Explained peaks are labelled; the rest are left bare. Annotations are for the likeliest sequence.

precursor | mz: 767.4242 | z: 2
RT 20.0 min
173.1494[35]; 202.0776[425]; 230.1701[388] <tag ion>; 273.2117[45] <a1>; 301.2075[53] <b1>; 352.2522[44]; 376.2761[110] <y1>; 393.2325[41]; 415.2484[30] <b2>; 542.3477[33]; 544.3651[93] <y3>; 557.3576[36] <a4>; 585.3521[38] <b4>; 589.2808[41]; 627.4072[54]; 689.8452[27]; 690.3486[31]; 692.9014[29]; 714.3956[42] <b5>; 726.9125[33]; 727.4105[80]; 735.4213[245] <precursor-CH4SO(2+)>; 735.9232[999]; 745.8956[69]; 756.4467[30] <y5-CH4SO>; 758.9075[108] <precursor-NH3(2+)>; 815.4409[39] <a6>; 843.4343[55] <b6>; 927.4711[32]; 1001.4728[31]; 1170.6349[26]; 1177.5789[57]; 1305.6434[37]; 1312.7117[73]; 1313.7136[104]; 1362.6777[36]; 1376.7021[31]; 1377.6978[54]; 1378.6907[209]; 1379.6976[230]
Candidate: [+229.1629]-ANGLEEM[+15.9949]PAK[+229.1629]
Match confidence: probable
PTMs: a TMT 6/10/11-plex tag on the N-terminus, oxidation on M7 and a TMT 6/10/11-plex tag on K10 | Formula: C60[13C]8H114N14[15N]2O21S | Precursor error: +4.2 ppm | Backbone bonds with an ion: 7 of 9 | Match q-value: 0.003 | From protein: Fe-S cluster assembly ATPase SufC (sufC, A0A411DRM2) | Observed mass: 1532.834 Da | Order taken from the database: G3-L4, P8-A9

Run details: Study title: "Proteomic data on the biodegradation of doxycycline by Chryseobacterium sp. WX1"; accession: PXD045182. The specimen is from Chryseobacterium sp. P567. Conditions of this sample: strain: WX1; material: cells; time: 24 h; medium: doxycycline degradation medium. Digest: trypsin. Fragmentation was carried out by HCD, with Orbitrap Exploris 480 as the instrument.